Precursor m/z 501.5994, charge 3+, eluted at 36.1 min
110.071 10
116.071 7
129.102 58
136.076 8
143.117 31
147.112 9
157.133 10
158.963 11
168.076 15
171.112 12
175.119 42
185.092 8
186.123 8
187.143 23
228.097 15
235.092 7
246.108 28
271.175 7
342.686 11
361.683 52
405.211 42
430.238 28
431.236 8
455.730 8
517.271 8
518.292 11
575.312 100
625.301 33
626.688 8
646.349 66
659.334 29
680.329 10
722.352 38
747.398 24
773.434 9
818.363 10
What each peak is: 175.119: y1 | 405.211: y3 | 518.292: y4 | 575.312: y5 | 646.349: y6 | 747.398: y7 | 129.102: b2(2+) | 659.334: b6 | 455.730: b9-18(2+) | 143.117: internal GI-28 | 171.112: internal GI | 185.092: internal SP
Best match: KKEEGSPTAGITER
Assignment confidence: 0.99
Explained intensity: 54%; From protein: Diacylglycerol O-acyltransferase 1 (DGA1, Q08650); Residues: 12-25; Measured neutral mass: 1501.776 Da; Order not shown by the fragments: E3-S6, T12-E13

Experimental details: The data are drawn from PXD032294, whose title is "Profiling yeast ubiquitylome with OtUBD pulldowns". Species of origin: Saccharomyces cerevisiae. Cleavage enzyme: trypsin. MS used: Q Exactive.